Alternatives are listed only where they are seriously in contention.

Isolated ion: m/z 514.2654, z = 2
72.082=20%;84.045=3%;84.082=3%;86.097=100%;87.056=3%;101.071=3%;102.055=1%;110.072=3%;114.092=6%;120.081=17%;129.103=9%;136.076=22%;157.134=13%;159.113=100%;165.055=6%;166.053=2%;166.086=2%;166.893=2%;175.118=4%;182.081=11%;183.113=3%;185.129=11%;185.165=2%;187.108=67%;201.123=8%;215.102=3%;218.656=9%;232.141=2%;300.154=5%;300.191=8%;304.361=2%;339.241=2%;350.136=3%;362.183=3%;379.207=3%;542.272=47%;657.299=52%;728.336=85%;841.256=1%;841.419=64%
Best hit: SVIADYFGR
Confidence: confident
Lower-ranked matches: none close
Modifications: none
Formula: C47H70N12O14
Share of listed intensity explained: 89%
Protein match: Vacuolar protein sorting-associated protein 11 homolog (VPS11, Q9H270)
Position in protein: 896-904
Species: Homo sapiens
Neutral mass: 1026.516 Da
Stretches of unproven order: S1-V2
Fragment ions:
immonium V: 72.082
immonium L/I: 86.097
immonium F: 120.081
immonium Y: 136.076
internal IA-28: 157.134
a2: 159.113
y1: 175.118
internal IA: 185.129
b2: 187.108
y2: 232.141
internal IAD: 300.154
b3: 300.191
internal ADY: 350.136
y3-17: 362.183
y3: 379.207
y4: 542.272
y5: 657.299
y6: 728.336
y7: 841.419

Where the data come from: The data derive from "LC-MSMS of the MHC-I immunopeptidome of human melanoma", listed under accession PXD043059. Material from Homo sapiens was analysed. Conditions of this sample: extract: MHC class I immunoprecipitated peptides. No protease was added before measurement. The mass spectrometer used for acquisition was orbitrap.